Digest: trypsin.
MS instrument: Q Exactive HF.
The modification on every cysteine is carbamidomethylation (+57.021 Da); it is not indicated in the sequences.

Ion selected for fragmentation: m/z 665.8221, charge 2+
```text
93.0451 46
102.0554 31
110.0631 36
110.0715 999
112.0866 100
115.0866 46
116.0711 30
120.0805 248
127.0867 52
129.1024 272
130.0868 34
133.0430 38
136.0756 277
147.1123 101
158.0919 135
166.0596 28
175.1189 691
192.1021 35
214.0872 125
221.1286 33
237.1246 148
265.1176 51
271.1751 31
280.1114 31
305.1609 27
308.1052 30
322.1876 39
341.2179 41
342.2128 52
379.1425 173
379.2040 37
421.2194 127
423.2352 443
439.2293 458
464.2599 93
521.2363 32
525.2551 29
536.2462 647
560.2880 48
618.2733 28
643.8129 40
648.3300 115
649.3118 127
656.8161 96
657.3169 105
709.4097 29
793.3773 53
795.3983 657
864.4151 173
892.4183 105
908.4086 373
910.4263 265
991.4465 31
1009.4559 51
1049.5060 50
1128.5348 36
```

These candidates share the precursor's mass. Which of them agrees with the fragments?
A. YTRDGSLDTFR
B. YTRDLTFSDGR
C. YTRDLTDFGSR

A fits best.

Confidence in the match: 99%
Matched peaks: 175.12: y_1 | 322.19: y_2 | 423.24: y_3 | 795.40: y_7 | 910.43: y_8 | 265.12: b_2 | 421.22: b_3 | 536.25: b_4 | 793.38: b_7 | 908.41: b_8 | 1009.46: b_9 | 158.09: y_1-NH3 | 305.16: y_2-NH3 | 521.24: y_4-NH3 | 892.42: y_8-H2O | 1049.51: y_9-NH3 | 525.26: y_9-NH3++ | 991.45: b_9-H2O | 237.12: a_2 | 656.82: precursor-H2O++ | 112.09: immonium R-NH3 | 120.08: immonium F | 136.08: immonium Y | 657.32: precursor-H2O++ 13C